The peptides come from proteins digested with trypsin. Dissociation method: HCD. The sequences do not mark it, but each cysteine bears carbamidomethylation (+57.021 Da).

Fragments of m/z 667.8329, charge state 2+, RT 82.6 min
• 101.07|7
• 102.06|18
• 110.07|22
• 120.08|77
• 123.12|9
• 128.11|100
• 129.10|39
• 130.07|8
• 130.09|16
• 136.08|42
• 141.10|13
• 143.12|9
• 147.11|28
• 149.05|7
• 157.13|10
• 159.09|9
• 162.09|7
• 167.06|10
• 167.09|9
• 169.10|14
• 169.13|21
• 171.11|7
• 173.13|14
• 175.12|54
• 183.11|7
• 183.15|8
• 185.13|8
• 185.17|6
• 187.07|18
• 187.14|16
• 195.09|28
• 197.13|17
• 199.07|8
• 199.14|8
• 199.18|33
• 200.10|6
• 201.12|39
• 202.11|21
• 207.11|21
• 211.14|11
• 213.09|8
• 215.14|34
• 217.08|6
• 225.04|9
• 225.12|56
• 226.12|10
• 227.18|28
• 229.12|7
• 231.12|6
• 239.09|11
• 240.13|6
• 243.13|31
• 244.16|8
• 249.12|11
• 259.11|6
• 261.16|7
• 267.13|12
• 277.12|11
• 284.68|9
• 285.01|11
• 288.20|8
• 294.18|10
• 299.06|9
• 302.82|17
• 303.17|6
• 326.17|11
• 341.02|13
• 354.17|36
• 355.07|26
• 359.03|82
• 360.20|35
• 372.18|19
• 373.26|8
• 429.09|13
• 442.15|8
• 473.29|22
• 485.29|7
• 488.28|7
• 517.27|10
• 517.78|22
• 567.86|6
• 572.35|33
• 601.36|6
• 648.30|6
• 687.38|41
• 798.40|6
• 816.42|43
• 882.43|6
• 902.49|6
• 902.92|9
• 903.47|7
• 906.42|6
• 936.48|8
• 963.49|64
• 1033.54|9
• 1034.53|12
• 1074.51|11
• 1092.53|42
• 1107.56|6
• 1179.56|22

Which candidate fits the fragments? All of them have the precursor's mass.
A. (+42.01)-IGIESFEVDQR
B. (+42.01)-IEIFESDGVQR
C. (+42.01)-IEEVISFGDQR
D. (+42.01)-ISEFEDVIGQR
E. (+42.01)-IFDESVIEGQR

Result: D, (+42.01)-ISEFEDVIGQR. Count the b and y ions that match: 4 for A, 3 for B, 3 for C, 13 for D and 4 for E.

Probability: 85%
Fragment matches: 175.12 = y1, 303.17 = y2, 360.20 = y3, 473.29 = y4, 572.35 = y5, 687.38 = y6, 816.42 = y7, 963.49 = y8, 1092.53 = y9, 1179.56 = y10, 243.13 = b2, 372.18 = b3, 648.30 = b5, 798.40 = y7-H2O, 1074.51 = y9-H2O, 225.12 = b2-H2O, 354.17 = b3-H2O, 128.11 = a1, 215.14 = a2, 143.12 = internal IG-CO, 171.11 = internal IG, 199.07 = internal SE-H2O, 217.08 = internal SE, 249.12 = internal EF-CO, 259.11 = internal EF-H2O, 277.12 = internal EF, 101.07 = Q immonium, 102.06 = E immonium, 120.08 = F immonium